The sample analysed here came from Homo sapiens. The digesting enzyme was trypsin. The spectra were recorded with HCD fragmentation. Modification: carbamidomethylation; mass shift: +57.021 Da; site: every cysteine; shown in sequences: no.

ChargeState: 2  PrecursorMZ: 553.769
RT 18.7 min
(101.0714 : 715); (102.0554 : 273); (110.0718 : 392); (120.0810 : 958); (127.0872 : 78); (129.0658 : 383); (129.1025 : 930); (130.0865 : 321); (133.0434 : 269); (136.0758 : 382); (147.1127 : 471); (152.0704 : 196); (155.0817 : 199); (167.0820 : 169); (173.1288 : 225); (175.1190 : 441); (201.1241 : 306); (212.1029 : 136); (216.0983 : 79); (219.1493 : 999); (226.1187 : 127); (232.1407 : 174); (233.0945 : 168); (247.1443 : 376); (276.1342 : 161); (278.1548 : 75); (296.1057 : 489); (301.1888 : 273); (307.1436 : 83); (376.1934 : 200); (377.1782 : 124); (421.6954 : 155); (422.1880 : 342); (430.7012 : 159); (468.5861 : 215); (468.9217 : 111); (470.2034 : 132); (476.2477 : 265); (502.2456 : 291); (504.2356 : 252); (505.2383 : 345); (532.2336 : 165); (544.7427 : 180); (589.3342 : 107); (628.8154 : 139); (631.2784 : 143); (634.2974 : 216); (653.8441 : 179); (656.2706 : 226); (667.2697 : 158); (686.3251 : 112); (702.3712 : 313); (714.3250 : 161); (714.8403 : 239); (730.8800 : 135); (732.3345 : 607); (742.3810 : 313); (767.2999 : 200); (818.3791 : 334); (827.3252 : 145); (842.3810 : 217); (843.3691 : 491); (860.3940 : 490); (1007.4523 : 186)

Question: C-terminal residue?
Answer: The residue is lysine (K).

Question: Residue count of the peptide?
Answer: Residue count: 9.

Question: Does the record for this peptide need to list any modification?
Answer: None.

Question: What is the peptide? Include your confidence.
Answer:
- VFQTESHMK, probability 99%

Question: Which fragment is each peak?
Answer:
- immonium Q, 101.0714
- immonium E, 102.0554
- immonium H, 110.0718
- immonium F, 120.0810
- y1-H2O, 129.1025
- y1-NH3, 130.0865
- y1, 147.1127
- a2, 219.1493
- b2, 247.1443
- int FQ, 276.1342
- y2, 278.1548
- y5-H2O^2+, 307.1436
- y7-H2O^2+, 421.6954
- y7-NH3^2+, 422.1880
- y7^2+, 430.7012
- b4, 476.2477
- y4, 502.2456
- y8^2+, 504.2356
- y6-H2O, 714.3250
- y6, 732.3345
- y7-H2O, 842.3810
- y7-NH3, 843.3691
- y7, 860.3940
- y8, 1007.4523

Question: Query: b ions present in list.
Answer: b2 and b4.

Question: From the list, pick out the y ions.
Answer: y1, y2, y4, y6, y7 and y8.